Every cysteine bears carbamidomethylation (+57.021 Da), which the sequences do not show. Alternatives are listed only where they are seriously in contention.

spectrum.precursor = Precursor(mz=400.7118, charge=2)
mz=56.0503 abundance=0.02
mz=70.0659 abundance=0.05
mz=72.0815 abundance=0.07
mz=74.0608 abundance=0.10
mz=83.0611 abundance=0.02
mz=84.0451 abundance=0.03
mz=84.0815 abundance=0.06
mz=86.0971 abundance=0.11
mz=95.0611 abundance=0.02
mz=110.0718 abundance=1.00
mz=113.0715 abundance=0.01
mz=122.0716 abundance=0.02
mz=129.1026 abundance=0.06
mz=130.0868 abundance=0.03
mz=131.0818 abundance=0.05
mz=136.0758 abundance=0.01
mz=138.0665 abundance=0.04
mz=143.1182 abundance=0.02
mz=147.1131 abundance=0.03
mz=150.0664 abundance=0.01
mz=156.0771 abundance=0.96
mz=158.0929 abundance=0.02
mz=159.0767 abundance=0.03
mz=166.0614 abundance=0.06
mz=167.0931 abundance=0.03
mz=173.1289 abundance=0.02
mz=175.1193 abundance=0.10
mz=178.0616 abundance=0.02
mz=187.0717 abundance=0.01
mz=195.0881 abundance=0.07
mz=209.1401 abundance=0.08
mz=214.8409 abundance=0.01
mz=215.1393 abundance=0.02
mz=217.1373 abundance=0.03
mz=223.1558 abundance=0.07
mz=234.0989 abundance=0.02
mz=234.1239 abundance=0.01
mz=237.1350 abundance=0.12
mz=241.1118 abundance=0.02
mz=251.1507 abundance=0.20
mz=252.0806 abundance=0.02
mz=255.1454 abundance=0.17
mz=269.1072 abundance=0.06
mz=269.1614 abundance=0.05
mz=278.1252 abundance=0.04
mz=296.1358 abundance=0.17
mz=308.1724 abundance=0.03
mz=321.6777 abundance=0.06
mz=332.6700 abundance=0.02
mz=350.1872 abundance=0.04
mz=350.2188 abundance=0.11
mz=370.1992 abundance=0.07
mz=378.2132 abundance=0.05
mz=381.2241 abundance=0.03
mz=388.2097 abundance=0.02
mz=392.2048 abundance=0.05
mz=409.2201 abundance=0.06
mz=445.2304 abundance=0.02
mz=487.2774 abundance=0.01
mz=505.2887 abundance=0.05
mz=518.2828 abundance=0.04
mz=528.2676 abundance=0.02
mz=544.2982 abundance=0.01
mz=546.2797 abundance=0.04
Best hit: TGHLHVH (confident)
Bonds covered: 6 of 6; Measured neutral mass: 799.409 Da
Interpreted peaks: immonium V 72.0815; a1 74.0608; immonium L/I 86.0971; immonium H 110.0718; a2 131.0818; y1-H2O 138.0665; y1 156.0771; b2 159.0767; internal GH-CO 167.0931; internal GH 195.0881; internal HL-CO 223.1558; y2-H2O 237.1350; internal HL 251.1507; y2 255.1454; b3-H2O 278.1252; b3 296.1358; internal GHL 308.1724; y5(2+) 321.6777; y6(2+) 350.1872; internal LHV 350.2188; a4 381.2241; internal HLH 388.2097; y3 392.2048; b4 409.2201; internal GHLH 445.2304; y4-H2O 487.2774; y4 505.2887; a5 518.2828; b5-H2O 528.2676; b5 546.2797

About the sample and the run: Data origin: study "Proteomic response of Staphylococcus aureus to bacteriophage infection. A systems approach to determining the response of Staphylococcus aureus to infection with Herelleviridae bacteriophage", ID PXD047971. Taxon: Staphylococcus aureus. Cells were lysed with lysostaphin and deoxycholate, reduced with TCEP, alkylated with chloroacetamide, precipitated with chloroform-methanol, digested with trypsin and desalted on C18. Analysis was by nanoLC reversed-phase C18 on a Q Exactive HF-X with nano-ESI. Conditions of this sample: strain: SA191REV (sequence type 239); material: cells; medium: LB. The protein sample was treated with trypsin for digestion.